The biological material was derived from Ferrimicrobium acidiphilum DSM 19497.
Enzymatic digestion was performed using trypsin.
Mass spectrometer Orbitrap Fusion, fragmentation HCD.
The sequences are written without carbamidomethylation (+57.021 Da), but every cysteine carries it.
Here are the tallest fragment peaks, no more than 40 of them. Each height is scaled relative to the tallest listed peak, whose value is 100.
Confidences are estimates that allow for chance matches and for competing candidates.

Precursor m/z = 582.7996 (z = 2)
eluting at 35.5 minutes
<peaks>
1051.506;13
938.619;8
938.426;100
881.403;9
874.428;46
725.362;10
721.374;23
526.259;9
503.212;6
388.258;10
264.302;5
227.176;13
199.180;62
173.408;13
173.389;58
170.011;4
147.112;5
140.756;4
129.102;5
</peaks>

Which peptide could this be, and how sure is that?
LLGCWM[Oxidation]GLAK - confident

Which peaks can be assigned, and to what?
129.10 is y1-H2O, 147.11 is y1, 199.18 is a2, 227.18 is b2, 388.26 is y4, 526.26 is y9++, 721.37 is y6, 874.43 is y8-CH4SO, 881.40 is y7, 938.43 is y8, 1051.51 is y9

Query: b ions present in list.
b2.

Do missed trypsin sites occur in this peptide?
No missed sites.

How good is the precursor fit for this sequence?
A theoretical m/z of 582.7988 puts the error at +1.3 ppm.

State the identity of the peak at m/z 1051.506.
m/z 1051.506 is due to y9, that is, the last 9 residues (LGCWMGLAK), charge 1+.